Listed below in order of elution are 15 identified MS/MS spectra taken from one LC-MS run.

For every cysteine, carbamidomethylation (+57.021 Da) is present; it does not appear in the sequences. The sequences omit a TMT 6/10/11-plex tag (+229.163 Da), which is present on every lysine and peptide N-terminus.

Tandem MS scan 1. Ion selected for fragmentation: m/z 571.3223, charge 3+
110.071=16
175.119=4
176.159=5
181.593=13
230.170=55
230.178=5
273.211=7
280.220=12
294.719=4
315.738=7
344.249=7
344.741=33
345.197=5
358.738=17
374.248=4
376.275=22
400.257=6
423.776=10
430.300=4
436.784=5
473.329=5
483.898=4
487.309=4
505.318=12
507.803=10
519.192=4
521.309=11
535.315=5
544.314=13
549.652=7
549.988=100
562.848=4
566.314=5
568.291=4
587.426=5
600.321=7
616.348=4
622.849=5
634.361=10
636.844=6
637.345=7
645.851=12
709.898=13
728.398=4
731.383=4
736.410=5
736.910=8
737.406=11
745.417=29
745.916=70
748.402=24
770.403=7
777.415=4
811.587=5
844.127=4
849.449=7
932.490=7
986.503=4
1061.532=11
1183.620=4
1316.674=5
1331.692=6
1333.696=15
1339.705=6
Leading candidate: KEM(+15.99)TNEEK (0.90)
Mass error: +1.2 ppm | Share of listed intensity explained: 38% | Backbone bonds with an ion: 7 of 7
Matched peaks: cleaved tag at 230.170 | b2++ at 358.738 | y1 at 376.275 | y2-H2O at 487.309 | y2 at 505.318 | precursor-CH4SO+++ at 549.988 | b1 at 587.426 | y3-H2O at 616.348 | y3 at 634.361 | y4-NH3 at 731.383 | y4 at 748.402 | y5 at 849.449 | y6-CH4SO at 932.490 | y7-CH4SO at 1061.532

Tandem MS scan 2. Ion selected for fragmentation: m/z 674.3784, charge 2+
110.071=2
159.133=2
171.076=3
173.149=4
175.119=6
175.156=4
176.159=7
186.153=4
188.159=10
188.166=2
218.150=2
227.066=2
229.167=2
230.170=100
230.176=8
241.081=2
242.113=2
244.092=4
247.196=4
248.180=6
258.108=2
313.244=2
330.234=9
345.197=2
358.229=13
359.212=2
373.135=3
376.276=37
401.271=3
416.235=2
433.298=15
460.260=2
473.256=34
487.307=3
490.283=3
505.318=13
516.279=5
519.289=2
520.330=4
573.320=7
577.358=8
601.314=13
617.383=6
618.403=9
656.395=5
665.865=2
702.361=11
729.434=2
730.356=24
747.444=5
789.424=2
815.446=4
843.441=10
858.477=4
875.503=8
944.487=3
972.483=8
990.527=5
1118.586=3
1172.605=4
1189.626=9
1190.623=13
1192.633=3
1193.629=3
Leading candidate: QDQELEK (0.99)
Mass error: -1.8 ppm | Share of listed intensity explained: 67% | Backbone bonds with an ion: 6 of 6
Matched peaks: cleaved tag at 230.170 | int DQ at 244.092 | int QE at 258.108 | a1 at 330.234 | b1 at 358.229 | int DQE at 373.135 | y1 at 376.276 | b2 at 473.256 | y2-H2O at 487.307 | y2 at 505.318 | a3 at 573.320 | b3 at 601.314 | y3 at 618.403 | precursor-NH3++ at 665.865 | a4 at 702.361 | y4-H2O at 729.434 | b4 at 730.356 | y4 at 747.444 | a5 at 815.446 | b5 at 843.441 | y5-NH3 at 858.477 | y5 at 875.503 | a6 at 944.487 | b6 at 972.483 | y6 at 990.527

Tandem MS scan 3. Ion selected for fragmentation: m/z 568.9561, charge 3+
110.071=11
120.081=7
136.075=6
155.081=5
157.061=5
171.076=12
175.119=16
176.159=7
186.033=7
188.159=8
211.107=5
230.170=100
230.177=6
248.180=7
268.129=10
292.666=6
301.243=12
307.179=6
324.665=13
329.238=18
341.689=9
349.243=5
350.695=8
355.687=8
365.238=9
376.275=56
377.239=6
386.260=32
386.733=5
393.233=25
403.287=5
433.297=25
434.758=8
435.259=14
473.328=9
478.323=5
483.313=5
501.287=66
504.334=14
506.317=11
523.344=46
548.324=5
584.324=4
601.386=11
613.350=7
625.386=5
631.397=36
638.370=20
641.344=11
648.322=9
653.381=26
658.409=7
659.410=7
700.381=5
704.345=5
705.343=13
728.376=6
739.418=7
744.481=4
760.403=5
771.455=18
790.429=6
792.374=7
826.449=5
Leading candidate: VGDM(+15.99)GSSSTDFK (0.99)
Mass error: +1.3 ppm | Share of listed intensity explained: 50% | Backbone bonds with an ion: 11 of 11
Matched peaks: imm(F) at 120.081 | cleaved tag at 230.170 | a1 at 301.243 | b1 at 329.238 | y1 at 376.275 | b2 at 386.260 | b3 at 501.287 | y2-NH3 at 506.317 | y2 at 523.344 | b4-CH4SO at 584.324 | y3 at 638.370 | b5-CH4SO at 641.344 | b4 at 648.322 | b5 at 705.343 | b6-CH4SO at 728.376 | y4 at 739.418 | b6 at 792.374 | y5 at 826.449

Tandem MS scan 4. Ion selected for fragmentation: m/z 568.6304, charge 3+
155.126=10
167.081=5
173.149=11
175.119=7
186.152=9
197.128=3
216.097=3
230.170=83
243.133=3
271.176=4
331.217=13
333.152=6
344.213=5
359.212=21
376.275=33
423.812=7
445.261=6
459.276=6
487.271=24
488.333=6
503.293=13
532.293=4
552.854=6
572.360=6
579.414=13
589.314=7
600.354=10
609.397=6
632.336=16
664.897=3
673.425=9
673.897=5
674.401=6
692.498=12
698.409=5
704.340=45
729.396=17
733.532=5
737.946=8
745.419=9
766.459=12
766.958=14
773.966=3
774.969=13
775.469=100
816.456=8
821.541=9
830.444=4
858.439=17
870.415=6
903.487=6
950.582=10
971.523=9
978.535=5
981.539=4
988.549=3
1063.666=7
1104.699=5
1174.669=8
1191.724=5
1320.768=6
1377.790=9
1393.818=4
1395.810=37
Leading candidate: NTSGDPSALESQIR (0.99)
Mass error: +0.3 ppm | Share of listed intensity explained: 28% | Backbone bonds with an ion: 11 of 13
Matched peaks: y1 at 175.119 | cleaved tag at 230.170 | y2-NH3 at 271.176 | b1 at 344.213 | b2 at 445.261 | y4 at 503.293 | b3 at 532.293 | b4 at 589.314 | y5 at 632.336 | b5 at 704.340 | y6 at 745.419 | y7 at 816.456 | b7-H2O at 870.415 | y8 at 903.487

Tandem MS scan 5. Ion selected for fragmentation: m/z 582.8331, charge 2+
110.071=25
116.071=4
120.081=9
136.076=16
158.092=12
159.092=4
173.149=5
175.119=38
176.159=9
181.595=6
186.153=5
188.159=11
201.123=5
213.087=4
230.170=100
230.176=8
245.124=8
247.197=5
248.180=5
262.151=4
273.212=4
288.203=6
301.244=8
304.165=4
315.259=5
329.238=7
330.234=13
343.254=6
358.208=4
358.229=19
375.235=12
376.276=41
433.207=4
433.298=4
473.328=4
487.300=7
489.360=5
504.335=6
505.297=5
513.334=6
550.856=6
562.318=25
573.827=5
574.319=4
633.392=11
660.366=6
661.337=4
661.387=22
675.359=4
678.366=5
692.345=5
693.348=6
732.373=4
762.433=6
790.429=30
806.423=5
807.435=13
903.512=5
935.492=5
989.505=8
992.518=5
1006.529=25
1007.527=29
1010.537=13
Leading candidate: QFGVELSR (0.99)
Mass error: +1.3 ppm | Share of listed intensity explained: 51% | Backbone bonds with an ion: 7 of 7
Matched peaks: imm(F) at 120.081 | y1-NH3 at 158.092 | y1 at 175.119 | cleaved tag at 230.170 | y2-NH3 at 245.124 | y2 at 262.151 | int FGV at 304.165 | a1 at 330.234 | y3-NH3 at 358.208 | b1 at 358.229 | y3 at 375.235 | int FGVE at 433.207 | b2 at 505.297 | b3 at 562.318 | precursor-H2O++ at 573.827 | precursor-NH3++ at 574.319 | a4 at 633.392 | y6 at 660.366 | b4 at 661.387 | a5 at 762.433 | b5 at 790.429 | y7 at 807.435 | b6 at 903.512

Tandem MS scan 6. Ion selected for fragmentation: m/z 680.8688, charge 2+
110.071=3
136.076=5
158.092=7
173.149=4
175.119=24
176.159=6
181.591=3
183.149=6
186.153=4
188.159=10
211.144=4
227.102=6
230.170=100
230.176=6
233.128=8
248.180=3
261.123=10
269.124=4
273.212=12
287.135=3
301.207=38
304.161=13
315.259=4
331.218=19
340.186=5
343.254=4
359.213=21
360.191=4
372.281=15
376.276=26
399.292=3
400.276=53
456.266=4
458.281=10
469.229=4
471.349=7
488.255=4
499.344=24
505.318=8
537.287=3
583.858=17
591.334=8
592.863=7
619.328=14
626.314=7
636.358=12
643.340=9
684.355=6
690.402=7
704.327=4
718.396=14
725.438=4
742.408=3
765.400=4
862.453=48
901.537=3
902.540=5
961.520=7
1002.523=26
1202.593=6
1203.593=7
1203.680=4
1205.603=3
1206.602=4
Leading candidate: EPYVPLEER (0.99)
Mass error: -0.5 ppm | Share of listed intensity explained: 41% | Backbone bonds with an ion: 6 of 8
Matched peaks: imm(Y) at 136.076 | y1-NH3 at 158.092 | y1 at 175.119 | cleaved tag at 230.170 | y2-NH3 at 287.135 | y2 at 304.161 | a1 at 331.218 | int PLE at 340.186 | b1 at 359.213 | int PYV at 360.191 | b2 at 456.266 | int PLEE at 469.229 | a3 at 591.334 | b3 at 619.328 | y5-NH3 at 626.314 | y5 at 643.340 | a4 at 690.402 | b4 at 718.396 | y6 at 742.408 | y8 at 1002.523
Likely co-fragmented peptide: AVVPEMEK/2 at m/z 680.90, with y1 at 376.276 | b2 at 400.276 | b3 at 499.344 | y2 at 505.318 | y3 at 636.358 | b5 at 725.438 | y4 at 765.400 | y5 at 862.453 | y6 at 961.520

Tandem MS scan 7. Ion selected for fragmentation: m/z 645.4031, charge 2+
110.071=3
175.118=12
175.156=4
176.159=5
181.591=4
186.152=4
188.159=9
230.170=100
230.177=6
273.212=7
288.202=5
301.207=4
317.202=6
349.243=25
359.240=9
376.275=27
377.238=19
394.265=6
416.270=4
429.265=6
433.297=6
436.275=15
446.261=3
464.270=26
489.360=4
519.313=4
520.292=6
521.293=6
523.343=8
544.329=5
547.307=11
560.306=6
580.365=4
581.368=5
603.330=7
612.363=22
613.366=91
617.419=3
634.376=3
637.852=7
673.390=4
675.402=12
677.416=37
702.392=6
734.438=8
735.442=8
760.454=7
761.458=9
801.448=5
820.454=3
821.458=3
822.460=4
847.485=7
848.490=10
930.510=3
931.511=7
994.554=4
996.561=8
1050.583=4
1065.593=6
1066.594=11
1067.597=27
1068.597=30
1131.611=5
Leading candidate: AQMIQIK (0.90)
Mass error: -2.0 ppm | Share of listed intensity explained: 22% | Backbone bonds with an ion: 6 of 6
Matched peaks: cleaved tag at 230.170 | a1 at 273.212 | b1 at 301.207 | y1 at 376.275 | b2 at 429.265 | y2 at 489.360 | b3 at 560.306 | y3 at 617.419 | b4 at 673.390 | b5 at 801.448

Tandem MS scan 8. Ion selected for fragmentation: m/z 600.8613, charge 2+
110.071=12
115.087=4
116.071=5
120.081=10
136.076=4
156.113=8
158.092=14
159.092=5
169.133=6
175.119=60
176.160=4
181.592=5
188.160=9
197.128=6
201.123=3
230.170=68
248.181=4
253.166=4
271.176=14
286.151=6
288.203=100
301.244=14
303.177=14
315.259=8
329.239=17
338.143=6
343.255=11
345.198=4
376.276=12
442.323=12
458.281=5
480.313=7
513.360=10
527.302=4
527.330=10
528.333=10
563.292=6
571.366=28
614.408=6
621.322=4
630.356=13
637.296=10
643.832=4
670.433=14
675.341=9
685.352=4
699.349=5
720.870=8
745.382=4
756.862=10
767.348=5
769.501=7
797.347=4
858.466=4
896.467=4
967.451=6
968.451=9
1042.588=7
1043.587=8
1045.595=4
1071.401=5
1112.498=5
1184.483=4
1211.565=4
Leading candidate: LIDVVEQR (0.99)
Mass error: +0.3 ppm | Share of listed intensity explained: 36% | Backbone bonds with an ion: 7 of 7
Matched peaks: y1-NH3 at 158.092 | y1 at 175.119 | cleaved tag at 230.170 | y2-NH3 at 286.151 | y2 at 303.177 | a1 at 315.259 | b1 at 343.255 | b3 at 571.366 | y5 at 630.356 | b4 at 670.433 | y6 at 745.382 | b5 at 769.501 | y7 at 858.466

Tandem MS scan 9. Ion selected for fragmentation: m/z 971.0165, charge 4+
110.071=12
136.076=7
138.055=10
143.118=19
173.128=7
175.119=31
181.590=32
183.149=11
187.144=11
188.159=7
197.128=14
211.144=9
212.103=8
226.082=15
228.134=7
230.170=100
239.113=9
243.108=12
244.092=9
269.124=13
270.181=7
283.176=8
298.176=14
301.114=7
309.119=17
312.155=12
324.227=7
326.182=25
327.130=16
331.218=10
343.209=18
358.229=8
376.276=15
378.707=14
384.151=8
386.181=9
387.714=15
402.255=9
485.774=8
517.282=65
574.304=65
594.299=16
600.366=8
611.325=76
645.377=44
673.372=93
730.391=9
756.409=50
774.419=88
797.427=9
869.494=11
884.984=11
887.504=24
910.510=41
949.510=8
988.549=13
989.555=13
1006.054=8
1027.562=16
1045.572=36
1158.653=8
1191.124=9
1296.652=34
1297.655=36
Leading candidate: TADGVTLTGINQTGDQALQNKPSSDLSVPGNPAR (0.90)
Mass error: +0.9 ppm | Share of listed intensity explained: 74% | Backbone bonds with an ion: 16 of 33
Matched peaks: y1 at 175.119 | int VP at 197.128 | int NP at 212.103 | int IN at 228.134 | cleaved tag at 230.170 | int NQ at 243.108 | int DQ at 244.092 | int PGN at 269.124 | int GDQ at 301.114 | y3-NH3 at 326.182 | b1 at 331.218 | y3 at 343.209 | b2 at 402.255 | b3 at 517.282 | b4 at 574.304 | y6-NH3 at 594.299 | int QNK at 600.366 | y6 at 611.325 | a5 at 645.377 | b5 at 673.372 | b6-H2O at 756.409 | b6 at 774.419 | y8 at 797.427 | b7-H2O at 869.494 | b7 at 887.504 | y9 at 910.510 | b8 at 988.549 | b8 iso1 at 989.555 | b9-H2O at 1027.562 | b9 at 1045.572 | b10 at 1158.653 | y13 at 1296.652 | y13 iso1 at 1297.655

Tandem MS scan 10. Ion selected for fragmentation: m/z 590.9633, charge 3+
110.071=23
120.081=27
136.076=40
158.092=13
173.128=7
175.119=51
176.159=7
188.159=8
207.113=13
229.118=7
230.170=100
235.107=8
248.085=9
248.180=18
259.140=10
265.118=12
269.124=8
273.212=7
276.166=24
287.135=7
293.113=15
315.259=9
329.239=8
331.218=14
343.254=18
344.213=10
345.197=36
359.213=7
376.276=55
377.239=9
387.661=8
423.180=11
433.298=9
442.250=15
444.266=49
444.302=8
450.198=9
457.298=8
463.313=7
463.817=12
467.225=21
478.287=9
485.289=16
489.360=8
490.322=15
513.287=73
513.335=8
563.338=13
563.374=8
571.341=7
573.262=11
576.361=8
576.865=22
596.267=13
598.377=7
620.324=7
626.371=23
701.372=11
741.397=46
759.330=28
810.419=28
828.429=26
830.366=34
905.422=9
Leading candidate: DPALDSLAYEYER (0.99)
Mass error: +0.3 ppm | Share of listed intensity explained: 56% | Backbone bonds with an ion: 11 of 12
Matched peaks: imm(Y) at 136.076 | y1-NH3 at 158.092 | y1 at 175.119 | int AY-CO at 207.113 | int LD at 229.118 | cleaved tag at 230.170 | int AY at 235.107 | int YE-CO at 265.118 | y2-NH3 at 287.135 | int YE at 293.113 | b1 at 345.197 | b2 at 442.250 | y3-NH3 at 450.198 | y3 at 467.225 | a3 at 485.289 | b3 at 513.287 | y9++ at 573.262 | y4 at 596.267 | a4 at 598.377 | b4 at 626.371 | b5 at 741.397 | y5 at 759.330 | b6-H2O at 810.419 | b6 at 828.429 | y6 at 830.366

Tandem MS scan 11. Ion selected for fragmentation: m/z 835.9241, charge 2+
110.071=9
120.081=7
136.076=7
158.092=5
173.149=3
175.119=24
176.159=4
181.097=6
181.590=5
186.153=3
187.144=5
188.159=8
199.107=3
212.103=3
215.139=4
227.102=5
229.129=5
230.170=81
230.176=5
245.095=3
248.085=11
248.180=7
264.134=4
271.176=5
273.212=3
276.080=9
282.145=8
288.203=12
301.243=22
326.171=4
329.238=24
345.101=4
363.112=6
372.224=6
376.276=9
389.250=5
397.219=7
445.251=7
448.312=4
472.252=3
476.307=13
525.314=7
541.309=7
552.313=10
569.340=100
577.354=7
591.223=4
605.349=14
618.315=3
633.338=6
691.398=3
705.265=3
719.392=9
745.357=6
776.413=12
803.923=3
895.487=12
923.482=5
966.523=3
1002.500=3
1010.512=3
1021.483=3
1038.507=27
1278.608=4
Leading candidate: VFENGFDPM(+15.99)TLR (0.99)
Mass error: -0.0 ppm | Share of listed intensity explained: 67% | Backbone bonds with an ion: 10 of 11
Matched peaks: imm(F) at 120.081 | y1-NH3 at 158.092 | y1 at 175.119 | cleaved tag at 230.170 | y2-NH3 at 271.176 | y2 at 288.203 | a1 at 301.243 | b1 at 329.238 | y3-NH3 at 372.224 | y3 at 389.250 | a2 at 448.312 | b2 at 476.307 | y5-CH4SO at 569.340 | a3 at 577.354 | b3 at 605.349 | y5 at 633.338 | a4 at 691.398 | b4 at 719.392 | b5 at 776.413 | precursor-CH4SO++ at 803.923 | a6 at 895.487 | b6 at 923.482 | y9-CH4SO at 1002.500 | a7 at 1010.512 | b7-NH3 at 1021.483 | b7 at 1038.507 | y11-CH4SO at 1278.608

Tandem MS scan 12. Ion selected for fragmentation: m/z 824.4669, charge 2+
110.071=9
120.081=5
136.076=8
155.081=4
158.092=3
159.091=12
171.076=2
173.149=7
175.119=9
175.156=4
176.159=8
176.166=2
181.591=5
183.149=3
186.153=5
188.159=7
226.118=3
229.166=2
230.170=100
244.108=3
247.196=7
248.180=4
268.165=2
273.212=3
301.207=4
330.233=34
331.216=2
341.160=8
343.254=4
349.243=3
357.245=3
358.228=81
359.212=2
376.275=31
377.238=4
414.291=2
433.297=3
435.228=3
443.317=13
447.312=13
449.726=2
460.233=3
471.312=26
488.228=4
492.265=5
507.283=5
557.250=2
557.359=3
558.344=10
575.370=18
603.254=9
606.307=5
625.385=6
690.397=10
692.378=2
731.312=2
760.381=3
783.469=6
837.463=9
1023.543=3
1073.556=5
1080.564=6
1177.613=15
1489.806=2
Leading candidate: QLPGWFDQAK (0.99)
Mass error: +0.4 ppm | Share of listed intensity explained: 73% | Backbone bonds with an ion: 9 of 9
Matched peaks: imm(F) at 120.081 | int PG at 155.081 | imm(W) at 159.091 | cleaved tag at 230.170 | int GW at 244.108 | int LPG at 268.165 | a1 at 330.233 | int PGW at 341.160 | b1 at 358.228 | y1 at 376.275 | a2 at 443.317 | y2 at 447.312 | b2 at 471.312 | int PGWF at 488.228 | y3-H2O at 557.359 | y3-NH3 at 558.344 | y3 at 575.370 | int PGWFD at 603.254 | b4 at 625.385 | y4 at 690.397 | int PGWFDQ at 731.312 | y5 at 837.463 | y6 at 1023.543 | b7 at 1073.556 | y7 at 1080.564 | y8 at 1177.613

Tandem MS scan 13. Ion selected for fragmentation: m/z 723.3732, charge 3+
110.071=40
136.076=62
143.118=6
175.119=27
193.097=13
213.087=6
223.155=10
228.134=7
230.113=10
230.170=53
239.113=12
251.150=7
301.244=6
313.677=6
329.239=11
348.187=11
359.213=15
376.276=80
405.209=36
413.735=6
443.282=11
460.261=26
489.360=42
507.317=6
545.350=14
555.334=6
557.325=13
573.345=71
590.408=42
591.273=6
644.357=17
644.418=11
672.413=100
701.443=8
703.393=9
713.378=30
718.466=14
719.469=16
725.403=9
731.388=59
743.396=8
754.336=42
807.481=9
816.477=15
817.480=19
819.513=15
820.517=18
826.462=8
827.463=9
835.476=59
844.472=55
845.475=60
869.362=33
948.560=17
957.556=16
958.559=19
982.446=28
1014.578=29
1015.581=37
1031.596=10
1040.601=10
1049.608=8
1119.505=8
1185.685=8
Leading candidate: ETLVYLTHLDYADTER (0.99)
Mass error: -1.0 ppm | Share of listed intensity explained: 48% | Backbone bonds with an ion: 13 of 15
Matched peaks: imm(H) at 110.071 | imm(Y) at 136.076 | y1 at 175.119 | int HL-CO at 223.155 | cleaved tag at 230.170 | int TH at 239.113 | int HL at 251.150 | b1 at 359.213 | y3 at 405.209 | b2 at 460.261 | a3 at 545.350 | b3-H2O at 555.334 | b3 at 573.345 | y5 at 591.273 | a4 at 644.418 | b4 at 672.413 | y6 at 754.336 | a5 at 807.481 | b5 at 835.476 | y7 at 869.362 | b6 at 948.560 | y8 at 982.446 | b7-H2O at 1031.596 | b7 at 1049.608 | y9 at 1119.505

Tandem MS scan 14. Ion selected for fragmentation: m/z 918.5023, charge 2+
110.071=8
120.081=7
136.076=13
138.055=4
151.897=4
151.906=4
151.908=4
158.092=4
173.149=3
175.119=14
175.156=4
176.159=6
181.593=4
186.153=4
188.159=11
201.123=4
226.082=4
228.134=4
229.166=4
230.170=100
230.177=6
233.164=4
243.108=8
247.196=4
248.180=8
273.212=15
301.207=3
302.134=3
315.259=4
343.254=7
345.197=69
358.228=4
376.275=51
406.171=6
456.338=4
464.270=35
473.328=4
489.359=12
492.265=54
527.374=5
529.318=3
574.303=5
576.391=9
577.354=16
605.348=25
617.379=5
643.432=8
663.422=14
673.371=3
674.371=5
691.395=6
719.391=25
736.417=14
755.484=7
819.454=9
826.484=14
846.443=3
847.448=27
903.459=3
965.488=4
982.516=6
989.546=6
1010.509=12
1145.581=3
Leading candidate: DFINQYYSSIK (0.99)
Mass error: +1.6 ppm | Share of listed intensity explained: 71% | Backbone bonds with an ion: 10 of 10
Matched peaks: imm(F) at 120.081 | imm(Y) at 136.076 | int SI at 201.123 | int IN at 228.134 | cleaved tag at 230.170 | int NQ at 243.108 | b1 at 345.197 | y1 at 376.275 | int NQY at 406.171 | a2 at 464.270 | y2 at 489.359 | b2 at 492.265 | y3 at 576.391 | a3 at 577.354 | b3 at 605.348 | y4 at 663.422 | a4 at 691.395 | b4 at 719.391 | a5 at 819.454 | y5 at 826.484 | b5 at 847.448 | a6 at 982.516 | y6 at 989.546 | b6 at 1010.509

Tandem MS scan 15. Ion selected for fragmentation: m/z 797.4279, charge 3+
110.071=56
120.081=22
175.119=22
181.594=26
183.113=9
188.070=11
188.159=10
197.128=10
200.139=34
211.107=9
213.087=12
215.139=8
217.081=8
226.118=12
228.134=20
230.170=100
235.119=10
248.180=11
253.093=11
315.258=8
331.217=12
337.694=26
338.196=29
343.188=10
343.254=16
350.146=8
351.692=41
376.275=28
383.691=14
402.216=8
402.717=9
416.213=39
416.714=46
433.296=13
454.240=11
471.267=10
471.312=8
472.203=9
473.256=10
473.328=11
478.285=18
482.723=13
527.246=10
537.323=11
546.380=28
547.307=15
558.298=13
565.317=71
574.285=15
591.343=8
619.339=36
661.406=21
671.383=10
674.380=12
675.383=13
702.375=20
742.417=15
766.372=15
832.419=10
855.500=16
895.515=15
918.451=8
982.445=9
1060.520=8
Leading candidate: GFGGAM(+15.99)TDAAALNILALSPQAR (0.90)
Mass error: -0.3 ppm | Share of listed intensity explained: 27% | Backbone bonds with an ion: 9 of 21
Matched peaks: imm(F) at 120.081 | y1 at 175.119 | cleaved tag at 230.170 | y4-NH3 at 454.240 | y4 at 471.267 | y5 at 558.298 | a5 at 591.343 | b5 at 619.339 | y6 at 671.383 | b6-CH4SO at 702.375 | y7 at 742.417 | b6 at 766.372 | y8 at 855.500 | b8-CH4SO at 918.451 | b8 at 982.445 | b10-CH4SO at 1060.520

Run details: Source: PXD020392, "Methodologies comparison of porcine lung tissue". The sample material stems from Sus scrofa domesticus. The study compares lung proteomes of control pigs and pigs that breathed hydrogen sulfide, using this as a test case for MS2, SPS-MS3 and real-time-search MS3 acquisition of TMT-labelled peptides. All conditions are pooled in one TMT 11-plex, so each run holds a mix of control and H2S samples and differs only in acquisition method. Recorded for this sample: material: lung tissue; tmt mix: control and hydrogen sulfide inhalation lung samples; fraction: fraction 4. The digesting enzyme was trypsin. The peptide ions were fragmented by HCD; the mass spectrometer was Orbitrap Fusion Lumos.